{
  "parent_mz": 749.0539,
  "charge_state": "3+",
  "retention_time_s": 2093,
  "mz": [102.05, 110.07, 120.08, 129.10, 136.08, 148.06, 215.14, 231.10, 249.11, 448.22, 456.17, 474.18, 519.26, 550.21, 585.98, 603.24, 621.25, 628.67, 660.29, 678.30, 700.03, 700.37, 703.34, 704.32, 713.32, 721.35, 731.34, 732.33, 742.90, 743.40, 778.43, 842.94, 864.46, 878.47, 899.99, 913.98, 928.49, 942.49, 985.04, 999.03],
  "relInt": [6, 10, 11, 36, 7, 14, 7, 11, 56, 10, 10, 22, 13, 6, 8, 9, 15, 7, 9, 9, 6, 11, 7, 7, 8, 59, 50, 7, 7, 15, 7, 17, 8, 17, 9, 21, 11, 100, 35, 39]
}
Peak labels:
- 102.05: imm E
- 148.06: y1
- 215.14: IT internal
- 231.10: y2-H2O
- 249.11: y2
- 778.43: b15++
- 842.94: b16++
- 878.47: b17++
- 913.98: b18++
- 942.49: b19++
- 999.03: b20++
Call: MSIRAALRDAKAAEAEAAGITE 90%
Formula: C93H161N29O33S; Calculated mass: 2244.1532 Da; Precursor mass error: -5.9 ppm; Backbone bonds with an ion: 7 of 21; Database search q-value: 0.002; From protein: Polyribonucleotide nucleotidyltransferase (pnp, B2UNA9); Location: 693-714; Organism: Akkermansia muciniphila; Neutral mass: 2244.140 Da

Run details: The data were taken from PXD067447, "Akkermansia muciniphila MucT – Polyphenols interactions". Biological source: Akkermansia muciniphila ATCC BAA-835. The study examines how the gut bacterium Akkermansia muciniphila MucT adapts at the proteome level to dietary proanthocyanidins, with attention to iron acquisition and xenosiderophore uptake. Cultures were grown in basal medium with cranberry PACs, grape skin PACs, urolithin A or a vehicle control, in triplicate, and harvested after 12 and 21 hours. Experimental condition: strain: MucT (ATCC BAA-835); material: cells; medium: basal medium; treatment: vehicle control; time: 12 h. Proteolysis: trypsin. Acquisition details: instrument Orbitrap Exploris 480, fragmentation HCD.